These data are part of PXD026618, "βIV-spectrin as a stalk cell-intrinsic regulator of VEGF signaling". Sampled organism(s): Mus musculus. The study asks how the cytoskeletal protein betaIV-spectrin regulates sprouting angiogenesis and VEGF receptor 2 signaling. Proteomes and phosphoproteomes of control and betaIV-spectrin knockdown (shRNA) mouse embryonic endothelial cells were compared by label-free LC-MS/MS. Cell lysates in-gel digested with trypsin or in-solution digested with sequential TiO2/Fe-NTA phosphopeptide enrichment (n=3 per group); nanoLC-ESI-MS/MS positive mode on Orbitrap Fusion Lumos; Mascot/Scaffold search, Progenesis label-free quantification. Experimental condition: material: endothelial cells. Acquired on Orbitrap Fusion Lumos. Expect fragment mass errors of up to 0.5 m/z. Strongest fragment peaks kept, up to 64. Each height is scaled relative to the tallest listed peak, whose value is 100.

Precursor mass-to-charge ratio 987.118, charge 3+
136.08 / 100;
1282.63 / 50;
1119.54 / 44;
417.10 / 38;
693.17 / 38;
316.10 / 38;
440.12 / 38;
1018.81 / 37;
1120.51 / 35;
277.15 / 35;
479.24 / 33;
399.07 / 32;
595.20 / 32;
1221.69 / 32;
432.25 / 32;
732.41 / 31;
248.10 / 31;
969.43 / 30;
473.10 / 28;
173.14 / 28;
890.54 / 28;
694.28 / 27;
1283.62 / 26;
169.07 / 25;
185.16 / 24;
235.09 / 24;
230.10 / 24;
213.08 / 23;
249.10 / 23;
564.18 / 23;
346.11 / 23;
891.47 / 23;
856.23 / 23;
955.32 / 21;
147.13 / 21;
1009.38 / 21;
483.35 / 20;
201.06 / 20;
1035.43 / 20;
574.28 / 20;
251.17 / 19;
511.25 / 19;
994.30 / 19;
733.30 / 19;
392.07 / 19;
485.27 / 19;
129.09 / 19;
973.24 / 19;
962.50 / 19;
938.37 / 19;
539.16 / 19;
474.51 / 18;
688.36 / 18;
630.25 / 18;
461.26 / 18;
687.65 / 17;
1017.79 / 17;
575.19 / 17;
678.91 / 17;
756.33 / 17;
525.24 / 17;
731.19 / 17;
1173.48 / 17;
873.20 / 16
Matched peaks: 147.13 -> y1, 248.10 -> y2, 432.25 -> y4, 595.20 -> y5, 732.41 -> y6, 890.54 -> y8, 1119.54 -> y10, 1282.63 -> y11, 756.33 -> y13^2+, 994.30 -> y17^2+, 201.06 -> b2, 973.24 -> b8, 1035.43 -> b17^2+, 129.09 -> y1-H2O, 230.10 -> y2-H2O, 417.10 -> b4-H2O, 564.18 -> b5-H2O, 693.17 -> b6-H2O, 955.32 -> b8-H2O, 173.14 -> a2, 856.23 -> b7-H2O or y15^2+, 136.08 -> Y immonium, 733.30 -> y6 13C, 1120.51 -> y10 13C, 1283.62 -> y11 13C
ID: EASM[Oxidation]M[Oxidation]EYVLYSLDLYNDSAHYALTK
Certainty: confident, 99%
Monoisotopic mass: 2958.3303 Da
Matched intensity: 46%
Cleavages seen: 11 of 24
Protein: Cytoplasmic FMR1-interacting protein 1 (Cyfip1, Q7TMB8)
Taxon: Mus musculus